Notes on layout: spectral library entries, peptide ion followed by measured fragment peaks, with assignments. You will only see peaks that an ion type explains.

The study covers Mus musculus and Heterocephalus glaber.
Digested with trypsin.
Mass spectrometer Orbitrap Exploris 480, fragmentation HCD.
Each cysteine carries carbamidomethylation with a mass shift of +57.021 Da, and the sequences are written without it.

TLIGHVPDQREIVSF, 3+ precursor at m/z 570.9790
(110.071 25) <imm. H>,
(120.081 90) <imm. F>,
(166.086 92) <y1>,
(187.109 10) <internal-VS>,
(187.144 100) <a2>,
(195.088 19) <internal-GH>,
(209.140 7) <internal-HV-CO>,
(215.139 34) <b2>,
(235.108 8) <y2-H2O>,
(237.135 12) <internal-HV>,
(253.119 59) <y2>,
(294.156 16) <internal-GHV>,
(308.172 44) <internal-IGH>,
(407.240 26) <internal-IGHV>,
(494.311 20) <a5>,
(522.303 27) <b5>,
(527.293 9) <internal-QREI>,
(593.376 11) <a6>,
(614.832 6) <b11-H2O++>,
(621.372 29) <b6>,
(623.831 41) <b11++>,
(680.375 44) <b12++>,
(729.907 12) <b13++>,
(730.412 13) <b13++ 13C>,
(739.378 24) <internal-PDQREI>,
(764.417 6) <b14-H2O++>,
(833.453 7) <b8>,
(878.476 17) <y7>,
(1072.543 6) <y9-H2O>,
(1090.554 54) <y9>
Est. probability: 99%

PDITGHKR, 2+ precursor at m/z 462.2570
(110.071 2) <imm. H>,
(175.119 18) <y1>,
(185.092 27) <a2>,
(201.124 5) <internal-DI-CO>,
(213.087 86) <b2>,
(215.139 2) <internal-IT>,
(229.121 2) <internal-DI>,
(249.153 1) <y4++>,
(266.162 2) <internal-HK>,
(286.189 2) <y2-NH3>,
(296.136 1) <internal-TGH>,
(298.176 2) <a3>,
(299.675 9) <y5++>,
(303.214 7) <y2>,
(323.183 2) <internal-GHK>,
(326.172 14) <b3>,
(347.211 2) <y6-H2O++>,
(356.217 20) <y6++>,
(405.221 2) <y7-NH3++>,
(409.210 4) <b4-H2O>,
(413.730 17) <y7++>,
(423.249 2) <y3-NH3>,
(424.230 2) <internal-TGHK>,
(427.220 3) <b4>,
(440.275 8) <y3>,
(453.252 10) <prec-H2O++>,
(480.267 2) <y4-NH3>,
(484.242 2) <b5>,
(497.295 48) <y4>,
(580.330 3) <y5-H2O>,
(581.317 6) <y5-NH3>,
(593.304 4) <a6>,
(598.342 98) <y5>,
(621.298 4) <b6>,
(694.406 5) <y6-NH3>,
(711.427 66) <y6>,
(721.396 2) <a7>,
(749.395 4) <b7>,
(808.448 4) <y7-H2O>,
(809.428 8) <y7-NH3>,
(826.454 100) <y7>
Est. probability: 99%